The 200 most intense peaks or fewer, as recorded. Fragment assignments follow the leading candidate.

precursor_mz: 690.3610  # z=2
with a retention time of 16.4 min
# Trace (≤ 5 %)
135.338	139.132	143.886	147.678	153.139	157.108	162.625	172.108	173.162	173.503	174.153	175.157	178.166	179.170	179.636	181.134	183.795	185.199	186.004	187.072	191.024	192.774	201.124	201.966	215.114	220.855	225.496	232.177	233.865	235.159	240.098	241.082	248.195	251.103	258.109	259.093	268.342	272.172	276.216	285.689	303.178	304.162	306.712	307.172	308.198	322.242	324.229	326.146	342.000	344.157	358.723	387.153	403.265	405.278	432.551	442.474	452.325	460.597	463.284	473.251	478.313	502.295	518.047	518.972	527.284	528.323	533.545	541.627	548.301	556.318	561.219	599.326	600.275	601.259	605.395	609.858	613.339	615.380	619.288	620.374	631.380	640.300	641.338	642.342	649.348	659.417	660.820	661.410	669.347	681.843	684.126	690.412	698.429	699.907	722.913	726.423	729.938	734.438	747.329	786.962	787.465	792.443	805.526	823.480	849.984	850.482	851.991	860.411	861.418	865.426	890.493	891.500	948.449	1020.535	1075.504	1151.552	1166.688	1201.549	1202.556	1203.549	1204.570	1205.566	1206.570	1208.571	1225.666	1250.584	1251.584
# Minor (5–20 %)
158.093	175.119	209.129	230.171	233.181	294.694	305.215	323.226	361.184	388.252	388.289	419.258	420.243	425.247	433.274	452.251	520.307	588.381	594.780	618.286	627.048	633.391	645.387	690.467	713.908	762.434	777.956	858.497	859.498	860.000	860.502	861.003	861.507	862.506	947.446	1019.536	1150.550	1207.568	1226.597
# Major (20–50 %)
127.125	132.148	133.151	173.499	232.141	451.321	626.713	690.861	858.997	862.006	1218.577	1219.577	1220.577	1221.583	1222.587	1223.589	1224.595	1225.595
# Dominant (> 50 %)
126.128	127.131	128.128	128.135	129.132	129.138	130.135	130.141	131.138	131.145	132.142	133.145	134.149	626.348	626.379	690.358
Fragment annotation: y1 +R 175.119, y2 +G 232.141, y3 +E 361.184, y5 +QE 618.286, y6 +E 747.329, y7 +L 860.411, y8 +S 947.446, b1 +[TMTpro]-Q 433.274, b2 +S 520.307, b3 +L 633.391, b4 +E 762.434, b5 +Q 890.493, b6 +E 1019.536, y1-H2O 157.108, y1-NH3 158.093, y2-NH3 215.114, y3-NH3 344.157, y5-H2O 600.275, y5-NH3 601.259, b2-H2O 502.295, b3-H2O 615.380, a1 405.278, a3 605.395, a4 734.438, precursor-NH3++ 681.843, precursor++ 690.358, cleaved tag 305.215, reporter 126.128, reporter 127.125, reporter 127.131, reporter 128.128, reporter 128.135, reporter 129.132, reporter 129.138, reporter 130.135, reporter 130.141, reporter 131.138, reporter 131.145, reporter 132.142, reporter 132.148, reporter 133.145, reporter 133.151, reporter 134.149, y5 13C 619.288, precursor++ 13C 690.861, y7 13C 861.418, b5 13C 891.500, y8 13C 948.449, b6 13C 1020.535
Peptide matches: {"[TMTpro]-QSLEQEEGR": "90%"}
Modifications: a TMTpro tag on the N-terminus
Molecular formula: C50[13C]7H95N15[15N]2O22
Monoisotopic mass: 1378.7013 Da
Taxon: Rattus norvegicus
Precursor neutral mass: 1378.707 Da

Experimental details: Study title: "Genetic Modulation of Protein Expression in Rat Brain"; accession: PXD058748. Origin (species): Rattus norvegicus. Sample details: material: whole brain. The protease used was trypsin. Tandem mass spectra were obtained on Orbitrap Fusion by means of HCD fragmentation.